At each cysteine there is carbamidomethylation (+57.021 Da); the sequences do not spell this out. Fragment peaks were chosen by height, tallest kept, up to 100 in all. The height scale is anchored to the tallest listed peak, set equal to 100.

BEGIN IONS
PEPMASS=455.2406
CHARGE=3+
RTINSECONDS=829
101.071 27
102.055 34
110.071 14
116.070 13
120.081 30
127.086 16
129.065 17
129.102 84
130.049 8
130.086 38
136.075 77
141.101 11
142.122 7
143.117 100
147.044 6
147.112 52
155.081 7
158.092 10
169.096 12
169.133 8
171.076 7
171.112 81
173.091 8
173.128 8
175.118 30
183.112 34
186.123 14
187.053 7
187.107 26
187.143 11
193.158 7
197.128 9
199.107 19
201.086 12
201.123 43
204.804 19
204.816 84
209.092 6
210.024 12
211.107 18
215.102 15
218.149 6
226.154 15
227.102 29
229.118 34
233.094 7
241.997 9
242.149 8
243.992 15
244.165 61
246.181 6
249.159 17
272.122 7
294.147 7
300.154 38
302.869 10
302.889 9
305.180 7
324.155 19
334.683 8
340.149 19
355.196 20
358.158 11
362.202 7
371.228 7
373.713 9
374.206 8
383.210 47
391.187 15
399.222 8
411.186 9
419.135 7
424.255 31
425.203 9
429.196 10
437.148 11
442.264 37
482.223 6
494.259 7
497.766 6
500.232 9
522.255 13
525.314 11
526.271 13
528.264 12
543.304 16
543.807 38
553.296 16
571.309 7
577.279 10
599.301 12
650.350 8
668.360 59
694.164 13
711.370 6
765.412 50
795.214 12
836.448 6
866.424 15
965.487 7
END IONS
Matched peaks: [(102.055, "imm(E)"), (129.102, "y1-H2O"), (130.086, "y1-NH3"), (143.117, "a2"), (147.112, "y1"), (171.112, "b2"), (226.154, "y2-H2O"), (244.165, "y2"), (300.154, "b3"), (324.155, "int PPE"), (334.683, "y6++"), (340.149, "int EVE-H2O"), (358.158, "int EVE"), (371.228, "a4"), (374.206, "y7-H2O++"), (383.210, "y7++"), (399.222, "b4"), (424.255, "y4-H2O"), (425.203, "int PEPT"), (429.196, "int EVEA"), (442.264, "y4"), (522.255, "int PPEPT"), (528.264, "b5"), (553.296, "y5-H2O"), (571.309, "y5"), (599.301, "b6"), (650.350, "y6-H2O"), (668.360, "y6"), (765.412, "y7"), (836.448, "y8"), (965.487, "y9")]
Suggested sequence: AVEVEAPPEPTPK (99%)
Modifications: none | Elemental formula: C61H98N14O21 | Calculated monoisotopic mass: 1362.7031 Da | Mass error: -2.3 ppm | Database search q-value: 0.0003 | Species: Mus musculus | Observed mass: 1362.700 Da | Stretches of unproven order: A1-V2, P10-T11

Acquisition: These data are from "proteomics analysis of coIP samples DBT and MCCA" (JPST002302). In terms of species, the sample is from Mus musculus. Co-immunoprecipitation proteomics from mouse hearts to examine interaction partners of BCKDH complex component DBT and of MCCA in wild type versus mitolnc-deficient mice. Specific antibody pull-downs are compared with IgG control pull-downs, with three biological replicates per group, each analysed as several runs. Sample conditions: genotype: wild type; treatment: anti-MCCA antibody pull-down. The proteins underwent trypsin digestion. Recorded with HCD fragmentation (instrument: Q Exactive).